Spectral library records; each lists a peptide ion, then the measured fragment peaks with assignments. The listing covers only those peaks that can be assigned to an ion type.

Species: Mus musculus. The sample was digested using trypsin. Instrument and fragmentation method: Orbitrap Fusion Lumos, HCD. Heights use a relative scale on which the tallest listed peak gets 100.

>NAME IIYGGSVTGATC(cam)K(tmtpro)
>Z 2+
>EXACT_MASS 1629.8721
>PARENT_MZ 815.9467
m/z (Th),rel. int.,Annotation
136.0758,32,Y immonium
199.1806,63,a2
221.0923,16,int. YG
227.1755,35,b2
278.1138,19,int. YGG
301.1515,5,int. GGSV
305.2148,10,tag ion
365.1456,12,int. YGGS
391.1977,8,int. IYGG
451.3203,42,y1
573.3040,6,b6-H2O
611.3508,67,y2
712.3992,77,y3
783.4360,27,y4
822.4481,6,y5-H2O
840.4576,84,y5
923.4977,13,y6-H2O
941.5054,100,y6
1040.5751,17,y7
1127.6085,8,y8
1184.6279,8,y9
1241.6486,14,y10
1404.7161,9,y11
Estimated confidence: very high, 99%

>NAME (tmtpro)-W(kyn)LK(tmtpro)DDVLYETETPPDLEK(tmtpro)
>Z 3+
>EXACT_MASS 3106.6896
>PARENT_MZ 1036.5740
m/z (Th),rel. int.,Annotation
213.0872,9,int. PD
305.2147,25,tag ion
451.3201,59,y1
453.2673,16,y5 2+
495.2907,18,b1
501.7934,60,y6 2+
552.2691,12,int. PPDLE
578.3554,24,b4 2+
580.3640,22,y2
635.8676,61,b5 2+
685.4053,46,b6 2+
693.4476,30,y3
741.9450,51,b7 2+
808.4726,19,y4
823.4772,20,b8 2+
887.9952,28,b9 2+
905.5302,51,y5
929.5180,15,b10-H2O 2+
938.5302,9,b10 2+
1002.5795,100,y6
1003.0424,14,b11 2+
1270.7267,15,b5
Estimated confidence: high, 90%

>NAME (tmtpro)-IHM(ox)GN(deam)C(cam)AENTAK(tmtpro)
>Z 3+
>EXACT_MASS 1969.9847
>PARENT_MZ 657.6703
m/z (Th),rel. int.,Annotation
110.0711,23,H immonium
278.1829,38,b2 2+
305.2148,56,tag ion
351.7005,21,b3 2+
380.2105,26,b4 2+
390.3037,18,a1
418.2993,66,b1
437.7253,47,b5 2+
451.3209,100,y1
517.7395,44,b6 2+
522.3575,75,y2
527.3630,16,a2
553.2596,17,b7 2+
555.3578,57,b2
617.7806,20,b8 2+
623.4069,46,y3
737.4493,46,y4
810.4396,24,b5-CH4SO
866.4921,21,y5
937.5284,20,y6
1097.5587,16,y7
Estimated confidence: very high, 99%

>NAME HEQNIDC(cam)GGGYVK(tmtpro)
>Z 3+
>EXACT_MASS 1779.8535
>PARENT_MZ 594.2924
m/z (Th),rel. int.,Annotation
110.0712,9,H immonium
136.0756,67,Y immonium
267.1089,8,b2
305.2145,6,tag ion
311.6508,4,b5 2+
377.1562,5,b3-H2O
395.1676,6,b3
451.3197,100,y1
509.2100,16,b4
550.3884,56,y2
622.2943,16,b5
713.4517,7,y3
737.3222,16,b6
897.3555,4,b7
1011.3900,5,b9
1040.4218,4,a10
1051.3942,5,b10-NH3
1068.4167,27,b10
1203.4856,4,a11
1231.4833,6,b11
Estimated confidence: very high, 99%

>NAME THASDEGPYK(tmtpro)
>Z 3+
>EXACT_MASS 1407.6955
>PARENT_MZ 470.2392
m/z (Th),rel. int.,Annotation
102.0550,7,E immonium
110.0714,35,H immonium
136.0759,8,Y immonium
155.0816,6,int. GP
209.1032,6,int. HA
221.1032,5,b2-H2O
239.1141,35,b2
305.2148,13,tag ion
310.1512,20,b3
356.2221,12,y3 2+
397.1829,7,b4
451.3203,100,y1
494.2003,6,b5-H2O
512.2103,23,b5
614.3842,67,y2
623.2413,6,b6-H2O
670.2791,6,a7
680.2644,18,b7-H2O
698.2747,40,b7
711.4362,7,y3
Estimated confidence: very high, 99%